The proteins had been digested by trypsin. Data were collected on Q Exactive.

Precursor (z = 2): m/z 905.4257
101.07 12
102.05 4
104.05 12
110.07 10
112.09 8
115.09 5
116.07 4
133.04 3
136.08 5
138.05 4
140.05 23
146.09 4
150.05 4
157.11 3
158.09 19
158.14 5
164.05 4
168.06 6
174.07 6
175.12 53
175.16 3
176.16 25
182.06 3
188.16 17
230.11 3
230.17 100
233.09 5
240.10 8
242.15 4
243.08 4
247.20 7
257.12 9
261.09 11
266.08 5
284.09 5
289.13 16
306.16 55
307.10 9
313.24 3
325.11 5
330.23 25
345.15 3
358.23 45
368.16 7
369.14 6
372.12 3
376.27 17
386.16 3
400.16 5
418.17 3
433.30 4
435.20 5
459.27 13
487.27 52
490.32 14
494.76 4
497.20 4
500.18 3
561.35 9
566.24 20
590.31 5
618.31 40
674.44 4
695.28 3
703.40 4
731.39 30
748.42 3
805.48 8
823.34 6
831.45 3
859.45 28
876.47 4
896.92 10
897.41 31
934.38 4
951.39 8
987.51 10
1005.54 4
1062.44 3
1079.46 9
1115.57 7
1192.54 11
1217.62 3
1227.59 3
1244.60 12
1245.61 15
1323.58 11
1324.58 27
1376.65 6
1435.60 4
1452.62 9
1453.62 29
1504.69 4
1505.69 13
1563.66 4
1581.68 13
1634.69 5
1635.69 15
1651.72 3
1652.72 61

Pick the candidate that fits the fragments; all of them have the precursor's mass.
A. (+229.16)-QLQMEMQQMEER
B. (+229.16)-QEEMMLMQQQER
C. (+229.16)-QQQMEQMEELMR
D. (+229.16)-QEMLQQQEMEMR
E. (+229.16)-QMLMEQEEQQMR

(+229.16)-QEMLQQQEMEMR, candidate D. The matched b and y ions number 5 for A, 5 for B, 6 for C, 20 for D and 6 for E.

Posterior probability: 99%
Interpreted peaks:
ion	m/z
y1	175.12
y2	306.16
y3	435.20
y4	566.24
y5	695.28
y6	823.34
y7	951.39
y8	1079.46
y9	1192.54
y10	1323.58
y11	1452.62
b1	358.23
b2	487.27
b3	618.31
b4	731.39
b5	859.45
b6	987.51
b7	1115.57
b8	1244.60
b10	1504.69
y1-H2O	157.11
y1-NH3	158.09
y2-NH3	289.13
y3-NH3	418.17
y7-NH3	934.38
y11-NH3	1435.60
b8-NH3	1227.59
a1	330.23
a2	459.27
a3	590.31
a4	703.40
a5	831.45
precursor-NH3++	896.92
EM-CO internal	233.09
LQ internal	242.15
EM-H2O internal	243.08
QQ internal	257.12
EM internal	261.09
QQE-H2O internal	368.16
QQE internal	386.16
imm. Q	101.07
imm. E	102.05
imm. M	104.05
imm. R-NH3	112.09
intact tag	230.17
b8 iso1	1245.61